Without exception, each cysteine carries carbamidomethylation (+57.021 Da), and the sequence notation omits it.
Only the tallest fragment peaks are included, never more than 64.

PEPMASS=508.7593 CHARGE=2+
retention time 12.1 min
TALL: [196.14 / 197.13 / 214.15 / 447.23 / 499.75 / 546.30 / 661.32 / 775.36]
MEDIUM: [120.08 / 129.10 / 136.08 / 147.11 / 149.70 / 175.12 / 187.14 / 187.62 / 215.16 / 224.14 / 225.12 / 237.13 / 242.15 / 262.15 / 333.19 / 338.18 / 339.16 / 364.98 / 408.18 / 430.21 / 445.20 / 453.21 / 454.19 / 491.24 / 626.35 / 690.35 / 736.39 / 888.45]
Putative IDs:
#1 QLNDVNASR, probability 99%
Chemical formula: C40H69N15O16
Cleavages seen: 8 of 8
Protein match: Gamma tubulin complex component protein N-terminal domain-containing protein (gip-1, Q8ITY3)
Location: 38-46
Organism: Caenorhabditis elegans
Order not shown by the fragments: none
Ion assignments:
175.12  y1
214.15  a2
224.14  b2-18
225.12  b2-17
242.15  b2
262.15  y2
333.19  y3
338.18  b3-18
339.16  b3-17
430.21  y4-17
447.23  y4
453.21  b4-18
454.19  b4-17
499.75  p-18(2+)
546.30  y5
661.32  y6
775.36  y7
888.45  y8

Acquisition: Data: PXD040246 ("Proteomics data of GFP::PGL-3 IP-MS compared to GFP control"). The biological source of the sample is Caenorhabditis elegans. Sample conditions: material: embryos; treatment: heat stress (26 °C); extract: GFP-Trap immunoprecipitation. Proteins were cut into peptides with trypsin. Instrument: Orbitrap Exploris 480; fragmentation: HCD.